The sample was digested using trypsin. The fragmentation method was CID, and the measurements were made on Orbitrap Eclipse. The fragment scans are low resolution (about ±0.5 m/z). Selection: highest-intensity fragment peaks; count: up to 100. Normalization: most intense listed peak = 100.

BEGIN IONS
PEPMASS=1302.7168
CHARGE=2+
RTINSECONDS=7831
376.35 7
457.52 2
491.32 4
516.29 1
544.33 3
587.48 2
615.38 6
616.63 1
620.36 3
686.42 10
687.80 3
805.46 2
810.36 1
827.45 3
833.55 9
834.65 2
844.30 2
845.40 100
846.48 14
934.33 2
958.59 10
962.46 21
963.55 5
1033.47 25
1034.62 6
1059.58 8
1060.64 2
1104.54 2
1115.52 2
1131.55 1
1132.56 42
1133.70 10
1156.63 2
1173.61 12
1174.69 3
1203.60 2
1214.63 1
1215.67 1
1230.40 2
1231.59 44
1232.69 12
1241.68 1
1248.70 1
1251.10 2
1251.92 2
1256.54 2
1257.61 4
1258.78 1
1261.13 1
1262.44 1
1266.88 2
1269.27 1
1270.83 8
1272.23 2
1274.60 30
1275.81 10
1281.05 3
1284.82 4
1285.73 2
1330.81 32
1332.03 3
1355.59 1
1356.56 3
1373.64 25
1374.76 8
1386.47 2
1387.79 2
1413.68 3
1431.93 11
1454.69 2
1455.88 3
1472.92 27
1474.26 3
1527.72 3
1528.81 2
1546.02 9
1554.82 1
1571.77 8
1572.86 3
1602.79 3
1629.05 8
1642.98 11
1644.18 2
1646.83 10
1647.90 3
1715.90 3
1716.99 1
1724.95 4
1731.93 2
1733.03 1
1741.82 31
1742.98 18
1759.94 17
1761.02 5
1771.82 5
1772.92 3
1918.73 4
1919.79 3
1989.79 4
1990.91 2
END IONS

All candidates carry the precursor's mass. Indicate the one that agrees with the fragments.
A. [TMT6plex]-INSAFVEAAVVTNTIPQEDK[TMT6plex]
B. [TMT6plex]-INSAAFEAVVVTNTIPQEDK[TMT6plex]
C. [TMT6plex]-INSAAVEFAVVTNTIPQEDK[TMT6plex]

B

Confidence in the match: secure
Identified fragments: 845.40 y5 | 1231.59 b10 | 1132.56 b9 | 1330.81 b11 | 1741.82 b15-H2O | 1274.60 y9 | 1472.92 y11 | 1373.64 y10 | 1033.47 b8 | 962.46 b7 | 1759.94 b15 | 846.48 y5 isotope | 1173.61 y8 | 1232.69 b10 isotope | 1642.98 y13 | 1431.93 b12 | 686.42 b5 | 958.59 y6 | 1133.70 b9 isotope | 1646.83 b14 | 833.55 b6 | 1546.02 b13 | 1571.77 y12 | 1374.76 y10 isotope | 1059.58 y7 | 376.35 y1 | 1034.62 b8 isotope | 615.38 b4 | 1761.02 b15 isotope | 1771.82 y14 | 963.55 b7 isotope | 491.32 y2 | 1257.61 y9-NH3 | 1455.88 y11-NH3 | 1356.56 y10-NH3 | 827.45 y5-H2O | 620.36 y3 | 1174.69 y8 isotope | 544.33 b3 | 1572.86 y12 isotope | 1647.90 b14 isotope | 1413.68 b12-H2O | 1527.72 b13-H2O | 1772.92 y14 isotope | 1256.54 y9-H2O | 1156.63 y8-NH3 | 1104.54 a9 | 1060.64 y7 isotope | 1644.18 y13 isotope | 834.65 b6 isotope | 1258.78 y9-NH3 isotope